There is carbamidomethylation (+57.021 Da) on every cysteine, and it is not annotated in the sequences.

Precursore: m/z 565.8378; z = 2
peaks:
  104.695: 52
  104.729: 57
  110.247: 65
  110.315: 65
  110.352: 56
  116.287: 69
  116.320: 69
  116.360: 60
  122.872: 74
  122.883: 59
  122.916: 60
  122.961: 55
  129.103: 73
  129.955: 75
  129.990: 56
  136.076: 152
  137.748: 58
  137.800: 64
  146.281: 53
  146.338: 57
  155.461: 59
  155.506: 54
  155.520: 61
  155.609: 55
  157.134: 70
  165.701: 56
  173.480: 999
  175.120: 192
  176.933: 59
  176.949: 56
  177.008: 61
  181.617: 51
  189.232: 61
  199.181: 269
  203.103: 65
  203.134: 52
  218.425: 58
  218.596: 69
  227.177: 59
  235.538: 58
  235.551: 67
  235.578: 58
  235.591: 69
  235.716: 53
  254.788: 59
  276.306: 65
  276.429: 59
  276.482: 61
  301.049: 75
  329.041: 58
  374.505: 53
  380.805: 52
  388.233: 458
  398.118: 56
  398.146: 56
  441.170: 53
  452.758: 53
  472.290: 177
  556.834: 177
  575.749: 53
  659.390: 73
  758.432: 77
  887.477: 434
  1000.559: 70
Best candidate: IIEFRPLSR
Assignment confidence: 98%
Modifications: none
Formula: C52H87N15O13
Calculated monoisotopic mass: 1129.6608 Da
Precursor mass error: +0.2 ppm
Matched intensity: 33%
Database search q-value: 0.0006
From protein: Small ribosomal subunit protein uS17 (rpsQ, Q72CH1)
Protein positions: 66-74
Measured neutral mass: 1129.661 Da
Stretches of unproven order: F4-R5, P6-S8
What each peak is: 175.120 -> y1 | 199.181 -> a2 | 227.177 -> b2 | 388.233 -> y6²⁺ | 452.758 -> y7²⁺ | 472.290 -> y4 | 556.834 -> p-H2O²⁺ | 659.390 -> b5 | 758.432 -> y6-NH3 | 887.477 -> y7-NH3 | 1000.559 -> y8-NH3

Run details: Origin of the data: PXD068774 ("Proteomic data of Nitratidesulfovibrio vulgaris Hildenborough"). The sample was obtained from Nitratidesulfovibrio vulgaris str. Hildenborough. Conditions of this sample: strain: Hildenborough DSM 644; material: whole cell pellet; treatment: no sulfamethoxazole; dose: 0 µM; medium: hydrogen, acetate, sulfate; time: day 31, late stationary phase; extract: tryptic digest of crude extract. Digestion protease: trypsin. Spectra were acquired by HCD fragmentation; the instrument was Orbitrap Fusion.